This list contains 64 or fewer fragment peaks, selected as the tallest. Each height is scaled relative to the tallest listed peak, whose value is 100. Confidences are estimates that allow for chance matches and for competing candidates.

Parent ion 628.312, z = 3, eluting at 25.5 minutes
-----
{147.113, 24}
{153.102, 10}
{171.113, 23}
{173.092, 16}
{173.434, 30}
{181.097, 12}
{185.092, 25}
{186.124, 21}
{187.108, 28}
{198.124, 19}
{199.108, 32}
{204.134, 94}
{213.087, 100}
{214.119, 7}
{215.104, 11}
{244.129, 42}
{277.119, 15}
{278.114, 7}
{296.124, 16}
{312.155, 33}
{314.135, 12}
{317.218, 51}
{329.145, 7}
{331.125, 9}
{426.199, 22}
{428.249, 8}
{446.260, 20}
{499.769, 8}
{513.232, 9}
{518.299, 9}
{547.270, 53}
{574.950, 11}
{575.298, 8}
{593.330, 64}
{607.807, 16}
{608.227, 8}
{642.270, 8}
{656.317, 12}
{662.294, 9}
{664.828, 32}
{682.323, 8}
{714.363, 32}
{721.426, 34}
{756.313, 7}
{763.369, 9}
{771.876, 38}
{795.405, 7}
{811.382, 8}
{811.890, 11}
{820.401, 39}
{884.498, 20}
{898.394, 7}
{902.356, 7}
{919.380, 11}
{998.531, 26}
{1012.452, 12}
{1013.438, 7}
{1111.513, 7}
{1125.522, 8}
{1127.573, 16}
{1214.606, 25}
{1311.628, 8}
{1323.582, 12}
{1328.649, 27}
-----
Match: AATPDVNSENYKFEIGK (99%)
Modified residues: none; Formula: C83H127N21O29; Measured neutral mass: 1881.914 Da; Residues the ladder does not order: A1-T3, N10-Y11
Peak labels: y1 at 147.113, y2 at 204.134, y3 at 317.218, y4 at 446.260, y5 at 593.330, y6 at 721.426, y8 at 998.531, y8 2+ at 499.769, y9 at 1127.573, y10 at 1214.606, y10 2+ at 607.807, y11 at 1328.649, y11 2+ at 664.828, y12 2+ at 714.363, y13 2+ at 771.876, y14 2+ at 820.401, y14 3+ at 547.270, b3 at 244.129, y2-H2O at 186.124, y2-NH3 at 187.108, y4-H2O at 428.249, y11-NH3 at 1311.628, y11-NH3 2+ at 656.317, y13-NH3 2+ at 763.369, y14-NH3 2+ at 811.890, IG internal at 171.113, AT internal at 173.092, TP-H2O internal at 181.097, PD-CO internal at 185.092, TP internal at 199.108, PD internal at 213.087, VN internal at 214.119, DV internal at 215.104, FE internal at 277.119, NY internal at 278.114, TPD-H2O internal at 296.124, PDV internal at 312.155, TPD internal at 314.135, DVN internal at 329.145, NSE internal at 331.125, PDVN internal at 426.199, PDVNS internal at 513.232, KFEI internal at 518.299, PDVNSE internal at 642.270

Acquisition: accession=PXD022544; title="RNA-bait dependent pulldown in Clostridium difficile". The sample comes from Clostridioides difficile 630. The sample: strain: 630; material: cell lysate; extract: RNA-bait pull-down eluate (streptavidin beads). Cleavage enzyme: trypsin. The instrument in this experiment was Orbitrap Fusion; ions were fragmented by HCD.